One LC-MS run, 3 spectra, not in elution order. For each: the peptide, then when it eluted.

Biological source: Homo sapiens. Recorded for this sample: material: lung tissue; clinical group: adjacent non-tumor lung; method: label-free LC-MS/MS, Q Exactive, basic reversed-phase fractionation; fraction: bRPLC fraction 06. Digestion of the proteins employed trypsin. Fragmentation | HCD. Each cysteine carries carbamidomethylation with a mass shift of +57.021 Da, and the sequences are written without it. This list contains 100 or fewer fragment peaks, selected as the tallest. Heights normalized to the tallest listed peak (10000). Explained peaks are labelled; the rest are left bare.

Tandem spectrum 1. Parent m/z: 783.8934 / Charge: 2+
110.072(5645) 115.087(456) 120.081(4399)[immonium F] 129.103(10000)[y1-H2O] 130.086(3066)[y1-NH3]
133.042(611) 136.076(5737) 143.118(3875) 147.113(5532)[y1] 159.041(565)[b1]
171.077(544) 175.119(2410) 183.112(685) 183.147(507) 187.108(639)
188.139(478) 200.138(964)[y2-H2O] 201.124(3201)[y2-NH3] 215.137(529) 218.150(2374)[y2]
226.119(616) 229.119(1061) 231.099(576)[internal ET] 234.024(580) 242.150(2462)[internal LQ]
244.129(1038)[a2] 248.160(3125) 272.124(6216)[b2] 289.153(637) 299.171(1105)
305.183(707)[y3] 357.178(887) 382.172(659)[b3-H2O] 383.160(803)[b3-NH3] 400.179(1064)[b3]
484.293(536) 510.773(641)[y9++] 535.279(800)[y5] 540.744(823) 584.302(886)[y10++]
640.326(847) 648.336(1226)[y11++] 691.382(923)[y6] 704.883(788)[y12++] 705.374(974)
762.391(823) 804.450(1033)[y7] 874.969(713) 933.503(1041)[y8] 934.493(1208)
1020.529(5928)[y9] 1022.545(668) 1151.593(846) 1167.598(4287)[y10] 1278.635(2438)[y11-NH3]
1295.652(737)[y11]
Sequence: (carb)-DLQFSEIRETSAK [99%]
Retention time: 29.8 min

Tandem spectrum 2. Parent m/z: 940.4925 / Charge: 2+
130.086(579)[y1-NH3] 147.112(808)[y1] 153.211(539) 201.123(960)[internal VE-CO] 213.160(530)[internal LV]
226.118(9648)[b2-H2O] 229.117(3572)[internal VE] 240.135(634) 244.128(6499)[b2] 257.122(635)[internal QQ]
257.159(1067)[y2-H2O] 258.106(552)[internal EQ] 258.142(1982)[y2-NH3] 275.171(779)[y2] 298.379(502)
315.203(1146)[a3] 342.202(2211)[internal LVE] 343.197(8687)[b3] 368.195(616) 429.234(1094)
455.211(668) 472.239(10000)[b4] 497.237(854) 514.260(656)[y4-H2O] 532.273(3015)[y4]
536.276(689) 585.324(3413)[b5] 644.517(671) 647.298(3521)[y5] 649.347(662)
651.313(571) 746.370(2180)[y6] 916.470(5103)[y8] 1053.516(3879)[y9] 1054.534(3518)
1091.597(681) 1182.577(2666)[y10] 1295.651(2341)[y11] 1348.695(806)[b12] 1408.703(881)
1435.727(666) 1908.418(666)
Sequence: (carb)-SLVEIIEHGLVDEQQK [99%]
Retention time: 71.7 min

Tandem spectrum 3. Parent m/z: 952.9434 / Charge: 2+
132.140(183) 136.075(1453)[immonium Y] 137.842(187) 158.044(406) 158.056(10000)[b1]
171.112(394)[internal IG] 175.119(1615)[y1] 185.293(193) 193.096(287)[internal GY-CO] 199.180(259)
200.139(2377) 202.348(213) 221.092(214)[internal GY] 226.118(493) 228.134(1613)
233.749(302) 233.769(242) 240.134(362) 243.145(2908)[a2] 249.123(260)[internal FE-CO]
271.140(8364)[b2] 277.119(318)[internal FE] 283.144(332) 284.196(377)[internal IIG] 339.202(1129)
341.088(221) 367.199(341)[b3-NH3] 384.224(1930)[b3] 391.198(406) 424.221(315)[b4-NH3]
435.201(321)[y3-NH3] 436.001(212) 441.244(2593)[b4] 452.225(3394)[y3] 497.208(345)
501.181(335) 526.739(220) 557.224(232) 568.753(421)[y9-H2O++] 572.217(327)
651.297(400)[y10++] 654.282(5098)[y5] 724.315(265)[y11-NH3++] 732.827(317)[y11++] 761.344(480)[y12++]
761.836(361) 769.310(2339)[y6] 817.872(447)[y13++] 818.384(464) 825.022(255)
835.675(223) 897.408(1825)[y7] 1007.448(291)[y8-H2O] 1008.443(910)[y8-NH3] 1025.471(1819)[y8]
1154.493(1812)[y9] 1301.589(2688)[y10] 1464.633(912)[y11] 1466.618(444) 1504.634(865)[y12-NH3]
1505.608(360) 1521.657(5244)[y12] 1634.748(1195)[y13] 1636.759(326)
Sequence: (carb)-NIIGYFEQKDSDNYR [99%]
Retention time: 52.7 min